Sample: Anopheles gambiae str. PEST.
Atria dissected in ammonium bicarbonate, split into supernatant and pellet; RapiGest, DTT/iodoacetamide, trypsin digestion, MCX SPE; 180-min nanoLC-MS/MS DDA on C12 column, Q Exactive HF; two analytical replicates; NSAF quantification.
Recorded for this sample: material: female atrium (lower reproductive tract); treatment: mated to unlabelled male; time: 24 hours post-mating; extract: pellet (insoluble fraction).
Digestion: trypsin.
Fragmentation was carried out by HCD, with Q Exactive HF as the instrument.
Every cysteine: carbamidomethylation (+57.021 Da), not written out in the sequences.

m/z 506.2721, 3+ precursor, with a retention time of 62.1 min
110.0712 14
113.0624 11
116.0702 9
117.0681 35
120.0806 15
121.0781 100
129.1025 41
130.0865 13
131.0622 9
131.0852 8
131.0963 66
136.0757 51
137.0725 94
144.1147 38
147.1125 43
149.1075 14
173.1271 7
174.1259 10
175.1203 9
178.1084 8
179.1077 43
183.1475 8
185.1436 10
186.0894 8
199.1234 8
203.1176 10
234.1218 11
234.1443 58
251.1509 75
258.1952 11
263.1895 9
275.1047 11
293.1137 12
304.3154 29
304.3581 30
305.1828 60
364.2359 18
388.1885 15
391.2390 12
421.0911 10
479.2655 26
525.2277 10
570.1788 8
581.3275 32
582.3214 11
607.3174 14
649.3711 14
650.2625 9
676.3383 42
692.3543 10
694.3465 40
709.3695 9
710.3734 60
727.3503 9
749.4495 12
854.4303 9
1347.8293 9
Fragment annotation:
147.11 y1
234.14 y2
305.18 y3
581.33 y5
710.37 y6
251.15 b2
364.24 b3
479.27 b4
607.32 b5
694.35 b6
129.10 y1-H2O
130.09 y1-NH3
692.35 y6-H2O
676.34 b6-H2O
275.10 int EY-H2O
293.11 int EY
110.07 Imm-H
136.08 Imm-Y
Call: LHIDQSLEYLASK - near certain, 99%
Mods: none
Elemental formula: C68H109N17O22
Calculated monoisotopic mass: 1515.7933 Da
Precursor mass error: +0.8 ppm
Bonds covered: 10 of 12
Protein match: AGAP007041-PA (1270061, Q7QIS4)
Position in protein: 59-71
Organism: Anopheles gambiae
Precursor neutral mass: 1515.794 Da